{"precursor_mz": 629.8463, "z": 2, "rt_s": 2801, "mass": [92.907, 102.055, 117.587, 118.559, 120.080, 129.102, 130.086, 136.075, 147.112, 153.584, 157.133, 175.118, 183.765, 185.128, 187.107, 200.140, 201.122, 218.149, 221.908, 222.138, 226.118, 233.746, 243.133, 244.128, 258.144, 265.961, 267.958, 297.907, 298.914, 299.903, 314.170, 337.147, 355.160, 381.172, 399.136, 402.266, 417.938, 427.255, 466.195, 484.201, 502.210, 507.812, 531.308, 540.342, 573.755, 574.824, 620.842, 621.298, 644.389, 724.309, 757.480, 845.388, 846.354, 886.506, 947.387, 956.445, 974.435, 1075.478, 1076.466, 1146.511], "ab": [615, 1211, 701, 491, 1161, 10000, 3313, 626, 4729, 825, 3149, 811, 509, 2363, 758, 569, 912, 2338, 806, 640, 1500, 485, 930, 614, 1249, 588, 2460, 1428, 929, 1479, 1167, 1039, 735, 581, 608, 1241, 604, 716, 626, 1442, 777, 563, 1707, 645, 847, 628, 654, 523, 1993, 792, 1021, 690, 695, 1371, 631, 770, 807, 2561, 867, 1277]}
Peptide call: EDKEILEALAK [confident, 99%]
Molecular formula: C55H95N13O20
Calculated mass: 1257.6816 Da
Error: -2.8 ppm
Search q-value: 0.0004
Protein's organism: Nitrospira moscoviensis
Precursor neutral mass: 1257.678 Da
Order taken from the database: E1-D2, A8-L9
Interpreted peaks: [(147.112, "y1"), (218.149, "y2"), (402.266, "y4"), (531.308, "y5"), (644.389, "y6"), (757.480, "y7"), (886.506, "y8"), (507.812, "y9²⁺"), (502.210, "b4"), (129.102, "y1-H2O"), (130.086, "y1-NH3"), (200.140, "y2-H2O"), (201.122, "y2-NH3"), (355.160, "b3-H2O"), (484.201, "b4-H2O"), (102.055, "a1"), (620.842, "precursor-H2O²⁺"), (314.170, "internal LEA"), (427.255, "internal ILEA")]

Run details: The sample under study is from Nitrospira moscoviensis. Proteins were proteolysed with trypsin. For these measurements the instrument was Q Exactive.